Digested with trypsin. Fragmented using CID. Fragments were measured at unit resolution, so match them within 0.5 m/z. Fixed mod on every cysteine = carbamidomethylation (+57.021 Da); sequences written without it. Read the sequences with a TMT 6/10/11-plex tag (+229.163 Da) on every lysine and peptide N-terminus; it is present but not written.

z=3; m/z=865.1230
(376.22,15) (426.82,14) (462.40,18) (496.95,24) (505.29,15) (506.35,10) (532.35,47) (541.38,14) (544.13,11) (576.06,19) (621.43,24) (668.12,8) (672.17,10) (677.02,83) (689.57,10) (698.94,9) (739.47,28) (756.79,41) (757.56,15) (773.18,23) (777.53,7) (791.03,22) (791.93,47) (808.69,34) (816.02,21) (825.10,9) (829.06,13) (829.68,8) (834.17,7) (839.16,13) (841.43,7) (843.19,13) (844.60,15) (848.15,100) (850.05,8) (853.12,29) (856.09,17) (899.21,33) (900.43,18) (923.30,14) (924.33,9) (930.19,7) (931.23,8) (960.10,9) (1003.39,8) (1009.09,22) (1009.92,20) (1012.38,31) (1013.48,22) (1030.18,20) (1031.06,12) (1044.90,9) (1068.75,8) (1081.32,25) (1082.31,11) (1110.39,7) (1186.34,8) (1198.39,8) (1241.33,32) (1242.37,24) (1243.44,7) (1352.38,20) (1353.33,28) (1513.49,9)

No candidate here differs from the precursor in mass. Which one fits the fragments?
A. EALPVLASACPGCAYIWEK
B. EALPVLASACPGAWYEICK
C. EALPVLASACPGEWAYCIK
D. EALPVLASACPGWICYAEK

Option: D; peptide: EALPVLASACPGWICYAEK.

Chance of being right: 0.99
Peaks accounted for: 376.22: y1, 532.35: b9-H2O(2+), 541.38: b9(2+), 576.06: y3, 621.43: b10(2+), 677.02: y9(2+), 756.79: y10(2+), 834.17: b6-H2O, 848.15: b14(2+), 899.21: y5, 923.30: b7, 924.33: b7 isotope, 1012.38: y6, 1013.48: y6 isotope, 1044.90: b17(2+), 1081.32: b9, 1198.39: y7, 1241.33: b10, 1242.37: b10 isotope, 1352.38: y9